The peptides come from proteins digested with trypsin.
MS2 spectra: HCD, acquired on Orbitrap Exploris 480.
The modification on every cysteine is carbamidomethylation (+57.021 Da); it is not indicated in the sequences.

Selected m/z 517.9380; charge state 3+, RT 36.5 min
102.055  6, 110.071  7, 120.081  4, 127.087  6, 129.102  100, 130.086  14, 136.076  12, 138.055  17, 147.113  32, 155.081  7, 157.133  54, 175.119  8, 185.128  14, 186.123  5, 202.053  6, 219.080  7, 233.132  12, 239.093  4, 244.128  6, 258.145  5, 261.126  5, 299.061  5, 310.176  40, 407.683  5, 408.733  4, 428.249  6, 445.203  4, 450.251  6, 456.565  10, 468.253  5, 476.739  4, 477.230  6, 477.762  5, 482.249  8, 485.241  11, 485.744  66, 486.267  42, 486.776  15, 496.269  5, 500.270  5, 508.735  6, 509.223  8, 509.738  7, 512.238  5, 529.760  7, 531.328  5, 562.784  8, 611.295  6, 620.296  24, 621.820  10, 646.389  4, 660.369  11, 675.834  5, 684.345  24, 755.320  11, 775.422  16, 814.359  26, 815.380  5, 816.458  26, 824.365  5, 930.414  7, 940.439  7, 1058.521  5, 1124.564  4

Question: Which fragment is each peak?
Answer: 129.102 -> y1-H2O | 130.086 -> y1-NH3 | 136.076 -> Imm-Y | 147.113 -> y1 | 157.133 -> a2 | 185.128 -> b2 | 310.176 -> y2 | 428.249 -> b4 | 456.565 -> y12 3+ | 512.238 -> y4 | 562.784 -> y10 2+ | 611.295 -> y11-H2O 2+ | 620.296 -> y11 2+ | 621.820 -> b12 2+ | 675.834 -> y12-NH3 2+ | 684.345 -> y12 2+ | 755.320 -> y6 | 940.439 -> y8 | 1124.564 -> y10

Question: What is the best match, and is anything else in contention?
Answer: AIKN(+0.98)ALGKDQSDYK (prob. 0.99)